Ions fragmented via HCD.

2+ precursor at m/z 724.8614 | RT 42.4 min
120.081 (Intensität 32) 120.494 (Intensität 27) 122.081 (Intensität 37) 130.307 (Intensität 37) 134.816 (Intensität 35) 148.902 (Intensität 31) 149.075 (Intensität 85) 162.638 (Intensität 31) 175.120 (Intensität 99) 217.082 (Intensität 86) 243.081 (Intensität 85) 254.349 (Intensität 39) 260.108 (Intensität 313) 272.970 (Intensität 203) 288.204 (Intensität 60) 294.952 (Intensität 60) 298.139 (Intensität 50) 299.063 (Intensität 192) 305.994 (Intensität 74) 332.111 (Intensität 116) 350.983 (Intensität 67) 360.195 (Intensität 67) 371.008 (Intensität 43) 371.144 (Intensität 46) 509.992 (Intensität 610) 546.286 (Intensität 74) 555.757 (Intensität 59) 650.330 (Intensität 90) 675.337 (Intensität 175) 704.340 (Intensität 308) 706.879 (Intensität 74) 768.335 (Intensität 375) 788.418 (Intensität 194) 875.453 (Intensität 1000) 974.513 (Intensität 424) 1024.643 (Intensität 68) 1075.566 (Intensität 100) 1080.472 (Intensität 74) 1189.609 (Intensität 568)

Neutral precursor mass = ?
In daltons, 1447.708, from (m/z − 1.00728) × 2.

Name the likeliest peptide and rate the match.
MQNTVSLEEELR - almost certain

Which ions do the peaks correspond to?
y1 175.120
y2 288.204
y4 546.286
y5 675.337
y6 788.418
y7 875.453
y8 974.513
y9 1075.566
y10 1189.609
b2 260.108
y11-H2O++ 650.330
b2-NH3 243.081

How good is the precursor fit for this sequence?
Compared with the calculated m/z (724.8561), the error amounts to +7.3 ppm.

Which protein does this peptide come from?
Protein Hook homolog 3 (HOOK3, Q86VS8), residues 348 to 359.

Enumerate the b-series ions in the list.
b2.

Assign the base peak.
mz=875.453; ion=y7; description=the last 7 residues (SLEEELR), charge 1+